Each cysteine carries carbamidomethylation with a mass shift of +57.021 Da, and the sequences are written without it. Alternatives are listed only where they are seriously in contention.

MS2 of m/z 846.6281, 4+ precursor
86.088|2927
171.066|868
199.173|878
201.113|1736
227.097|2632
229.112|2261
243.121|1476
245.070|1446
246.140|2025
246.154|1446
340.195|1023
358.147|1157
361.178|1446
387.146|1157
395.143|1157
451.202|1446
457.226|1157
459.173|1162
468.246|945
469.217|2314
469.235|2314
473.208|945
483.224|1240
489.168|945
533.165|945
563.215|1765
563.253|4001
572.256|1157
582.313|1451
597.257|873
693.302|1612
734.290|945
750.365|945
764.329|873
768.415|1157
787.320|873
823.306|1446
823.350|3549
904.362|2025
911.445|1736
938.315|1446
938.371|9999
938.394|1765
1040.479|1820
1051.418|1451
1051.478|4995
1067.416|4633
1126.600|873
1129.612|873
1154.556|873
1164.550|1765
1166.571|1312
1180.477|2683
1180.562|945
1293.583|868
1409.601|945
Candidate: LYDCQEEEIPELEIDVDELLDMESDDAR
Match confidence: good, 90%
Calculated monoisotopic mass: 3382.4592 Da | Precursor error: +7.1 ppm | Share of listed intensity explained: 32% | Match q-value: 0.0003 | Order taken from the database: L1-E7, P10-D17, E18-L19, L20-E23, S24-D25, A27-R28
Assignments:
y2	246.154
y3	361.178
y5	563.253
y9	1051.418
y11	1293.583
b7	938.371
b8	1067.416
b9	1180.477
internal DVDE	459.173
internal EEIP	469.235
internal PELEI	582.313

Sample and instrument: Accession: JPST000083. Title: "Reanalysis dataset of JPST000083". Taxonomy: Homo sapiens. iPSC protein digest analysed without prefractionation on a two-meter monolithic silica C18 capillary column coupled to a TripleTOF 5600; data searched with ProteinPilot, X!Tandem and Comet against UniProt/Swiss-Prot human. The sample: strain: 414C2 induced pluripotent stem cell line; material: cells. The proteins were cleaved with trypsin. Instrument: TripleTOF 5600.